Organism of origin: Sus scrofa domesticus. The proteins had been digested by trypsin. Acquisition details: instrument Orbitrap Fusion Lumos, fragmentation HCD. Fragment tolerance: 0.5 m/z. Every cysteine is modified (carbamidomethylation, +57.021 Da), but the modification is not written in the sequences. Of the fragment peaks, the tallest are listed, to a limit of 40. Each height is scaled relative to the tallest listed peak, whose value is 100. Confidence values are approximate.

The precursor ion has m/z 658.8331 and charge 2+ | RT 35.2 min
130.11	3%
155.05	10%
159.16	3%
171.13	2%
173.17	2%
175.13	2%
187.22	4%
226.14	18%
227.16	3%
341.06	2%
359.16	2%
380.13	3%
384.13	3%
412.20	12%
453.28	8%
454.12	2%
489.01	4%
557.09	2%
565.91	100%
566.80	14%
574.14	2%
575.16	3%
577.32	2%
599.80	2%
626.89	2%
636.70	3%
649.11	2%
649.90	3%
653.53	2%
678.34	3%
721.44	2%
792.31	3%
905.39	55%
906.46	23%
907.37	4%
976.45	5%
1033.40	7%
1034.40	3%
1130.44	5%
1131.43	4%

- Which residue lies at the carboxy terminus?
  Arginine (R)

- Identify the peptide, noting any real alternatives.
  GEPGAP[+15.9949]AFQTGIR
Chance of being right: 90%
Competing matches: nothing close

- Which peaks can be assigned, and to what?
  159.16,a2
175.13,y1
341.06,b4
384.13,a5
412.20,b5
453.28,y8++
565.91,y11++
574.14,y5
649.90,p-H2O++
721.44,y6
792.31,y7
905.39,y8
906.46,y8 iso1
976.45,y9
1033.40,y10
1034.40,y10 iso1
1130.44,y11
1131.43,y11 iso1

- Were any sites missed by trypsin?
  No missed cleavages.